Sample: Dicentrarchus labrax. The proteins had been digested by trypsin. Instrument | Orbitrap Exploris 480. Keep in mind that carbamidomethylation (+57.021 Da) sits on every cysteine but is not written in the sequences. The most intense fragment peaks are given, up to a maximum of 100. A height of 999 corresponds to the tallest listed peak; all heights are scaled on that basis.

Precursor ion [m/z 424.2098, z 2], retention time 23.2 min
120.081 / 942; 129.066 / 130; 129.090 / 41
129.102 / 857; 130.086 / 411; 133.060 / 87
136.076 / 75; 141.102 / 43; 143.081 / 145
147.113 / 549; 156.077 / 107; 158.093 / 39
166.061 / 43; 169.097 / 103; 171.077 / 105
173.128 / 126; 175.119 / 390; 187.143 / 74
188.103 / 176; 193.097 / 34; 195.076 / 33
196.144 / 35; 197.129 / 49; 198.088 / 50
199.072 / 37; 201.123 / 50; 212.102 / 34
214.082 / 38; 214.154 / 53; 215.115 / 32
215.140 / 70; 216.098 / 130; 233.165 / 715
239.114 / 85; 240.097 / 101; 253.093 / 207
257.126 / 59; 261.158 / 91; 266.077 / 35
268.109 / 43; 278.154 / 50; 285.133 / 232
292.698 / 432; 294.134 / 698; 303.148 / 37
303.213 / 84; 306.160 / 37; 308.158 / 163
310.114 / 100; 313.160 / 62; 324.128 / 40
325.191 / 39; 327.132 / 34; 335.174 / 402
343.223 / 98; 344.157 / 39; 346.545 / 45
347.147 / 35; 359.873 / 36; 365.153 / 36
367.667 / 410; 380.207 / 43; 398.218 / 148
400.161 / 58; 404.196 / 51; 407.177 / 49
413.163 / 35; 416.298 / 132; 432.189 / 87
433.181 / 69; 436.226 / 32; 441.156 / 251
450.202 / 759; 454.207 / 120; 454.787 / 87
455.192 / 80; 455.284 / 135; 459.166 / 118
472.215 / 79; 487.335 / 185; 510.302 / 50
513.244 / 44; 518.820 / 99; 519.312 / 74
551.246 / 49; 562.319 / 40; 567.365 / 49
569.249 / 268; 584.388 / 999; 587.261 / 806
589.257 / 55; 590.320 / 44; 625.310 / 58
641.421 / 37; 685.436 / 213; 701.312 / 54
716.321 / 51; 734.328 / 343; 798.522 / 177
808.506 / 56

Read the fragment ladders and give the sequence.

Given a precursor m/z of 424.2098 and a charge of 2+, the neutral mass equals 846.405 Da.

y ladder (C-terminus first), start = water + proton (19.018):
y1 147.113: +128.095 = K
y2 278.154: +131.041 = M
y3 335.174: +57.020 = G
y4 450.202: +115.028 = maybe D
y5 587.261: +137.059 = H
y6 734.328: +147.067 = F
Last y ion to whole peptide (MH+): 113.08 = L/I

The b ions, taken from the N-terminus, build up from a proton (1.007):
b2 261.158: +260.151 = a mass that would fit F + L/I
b3 398.218: +137.060 = H
b4 513.244: +115.026 = maybe D
b6 701.312: +188.068 = a mass that would fit G + M, or S + T
Subtract the last b ion from the whole peptide (MH+, less water): 128.09 = K

Combined: LFH(115.026 Da)GMK. These steps give only the mass of each gap. Any L could be I.

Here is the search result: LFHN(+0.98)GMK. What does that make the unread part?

N(+0.98) weighs 115.027, for the gap of 115.026.
Peptide mass: 846.406 Da (calculated).

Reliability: 0.99
Identified fragments:
m/z 120.081: F immonium
m/z 129.102: y1-H2O
m/z 587.261: y5
m/z 450.202: y4
m/z 233.165: a2
m/z 294.134: y5^2
m/z 147.113: y1
m/z 130.086: y1-NH3
m/z 367.667: y6^2
m/z 335.174: y3
m/z 734.328: y6
m/z 441.156: internal HN(+0.98)GM
m/z 285.133: internal FH
m/z 253.093: internal HN(+0.98)
m/z 398.218: b3
m/z 310.114: internal HN(+0.98)G
m/z 261.158: b2
m/z 432.189: y4-H2O
m/z 257.126: b4^2
m/z 400.161: internal FHN(+0.98)
m/z 701.312: b6
m/z 278.154: y2
m/z 513.244: b4
m/z 380.207: b3-H2O